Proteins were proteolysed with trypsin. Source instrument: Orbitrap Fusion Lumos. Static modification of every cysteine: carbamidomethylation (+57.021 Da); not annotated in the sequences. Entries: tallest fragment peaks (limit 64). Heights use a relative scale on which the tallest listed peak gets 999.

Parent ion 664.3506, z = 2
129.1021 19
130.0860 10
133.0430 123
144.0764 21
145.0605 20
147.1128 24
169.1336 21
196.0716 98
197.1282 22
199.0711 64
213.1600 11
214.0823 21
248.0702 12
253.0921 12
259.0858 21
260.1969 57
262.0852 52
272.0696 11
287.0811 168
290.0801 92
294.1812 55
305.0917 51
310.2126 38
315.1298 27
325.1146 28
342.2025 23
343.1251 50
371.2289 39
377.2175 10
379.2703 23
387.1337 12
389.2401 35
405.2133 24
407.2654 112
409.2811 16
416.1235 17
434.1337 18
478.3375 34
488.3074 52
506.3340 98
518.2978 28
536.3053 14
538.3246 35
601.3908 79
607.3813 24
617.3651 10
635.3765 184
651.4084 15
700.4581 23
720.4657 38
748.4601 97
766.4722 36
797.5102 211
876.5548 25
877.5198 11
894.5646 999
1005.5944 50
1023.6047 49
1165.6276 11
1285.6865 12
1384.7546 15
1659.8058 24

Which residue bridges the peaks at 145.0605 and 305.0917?
The interval measures 160.0312 and matches cysteine (C) with carbamidomethylation, residue mass 160.0306.

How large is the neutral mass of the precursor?
Evaluating 2 × (m/z − 1.00728) gives 1326.687 Da.

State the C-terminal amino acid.
Lysine, symbol K.

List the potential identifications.
GSCEPPVLVELK
Confidence: near certain, 99%

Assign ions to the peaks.
894.5646 -> y8, 797.5102 -> y7, 635.3765 -> int(PPVLVE), 287.0811 -> b3-H2O, 133.0430 -> immonium C(cam), 407.2654 -> int(PPVL), 506.3340 -> int(PPVLV), 290.0801 -> int(CE), 601.3908 -> y5, 260.1969 -> y2, 294.1812 -> int(PPV), 488.3074 -> y4, 262.0852 -> int(CE-CO), 305.0917 -> b3, 1005.5944 -> y9-H2O, 1023.6047 -> y9, 371.2289 -> y3-H2O, 310.2126 -> int(PVL), 389.2401 -> y3, 538.3246 -> int(PVLVE), 876.5548 -> y8-H2O, 147.1128 -> y1, 342.2025 -> int(LVE), 700.4581 -> y6, 197.1282 -> int(PV), 169.1336 -> int(PV-CO), 145.0605 -> b2, 129.1021 -> y1-H2O, 434.1337 -> b4, 416.1235 -> b4-H2O, 409.2811 -> int(PVLV), 651.4084 -> int(PVLVEL), 248.0702 -> int(SC), 387.1337 -> int(CEP), 272.0696 -> int(CE-H2O), 1165.6276 -> y10-H2O, 213.1600 -> int(VL), 130.0860 -> y1-NH3